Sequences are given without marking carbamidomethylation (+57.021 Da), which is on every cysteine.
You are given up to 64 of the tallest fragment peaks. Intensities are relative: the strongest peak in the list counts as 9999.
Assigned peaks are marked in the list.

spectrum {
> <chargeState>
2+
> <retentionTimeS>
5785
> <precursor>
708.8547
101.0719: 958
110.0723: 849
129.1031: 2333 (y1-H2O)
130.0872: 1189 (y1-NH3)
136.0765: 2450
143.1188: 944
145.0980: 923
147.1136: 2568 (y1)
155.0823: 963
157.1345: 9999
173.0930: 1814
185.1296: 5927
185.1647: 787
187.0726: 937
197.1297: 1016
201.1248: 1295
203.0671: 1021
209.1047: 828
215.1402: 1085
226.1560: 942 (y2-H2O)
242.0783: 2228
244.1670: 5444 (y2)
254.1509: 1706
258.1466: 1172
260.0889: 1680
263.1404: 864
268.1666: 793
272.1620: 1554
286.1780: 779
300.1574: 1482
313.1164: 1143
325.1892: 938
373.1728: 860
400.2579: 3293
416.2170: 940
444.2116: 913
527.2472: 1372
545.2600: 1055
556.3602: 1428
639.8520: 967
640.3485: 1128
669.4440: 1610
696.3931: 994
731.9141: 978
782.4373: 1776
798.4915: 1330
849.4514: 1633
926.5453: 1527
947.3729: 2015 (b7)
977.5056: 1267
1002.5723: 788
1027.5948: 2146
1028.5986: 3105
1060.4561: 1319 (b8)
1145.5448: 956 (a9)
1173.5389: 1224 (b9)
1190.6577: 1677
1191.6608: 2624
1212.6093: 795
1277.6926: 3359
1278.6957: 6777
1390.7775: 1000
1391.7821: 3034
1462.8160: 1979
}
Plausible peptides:
  DRDWCVDLIPK 90%
Formula: C62H97N17O19S
Precursor error: +5.7 ppm
Backbone bonds with an ion: 4 of 10
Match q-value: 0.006
Taxon: Candida albicans
Precursor neutral mass: 1415.695 Da

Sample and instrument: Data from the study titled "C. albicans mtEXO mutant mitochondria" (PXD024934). Organism: Candida albicans. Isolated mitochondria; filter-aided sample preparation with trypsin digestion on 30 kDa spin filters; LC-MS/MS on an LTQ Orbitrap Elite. Conditions of this sample: material: isolated mitochondria; extract: FASP trypsin digest. The enzyme used for digestion was trypsin. Run on LTQ Orbitrap Elite, fragmented with HCD.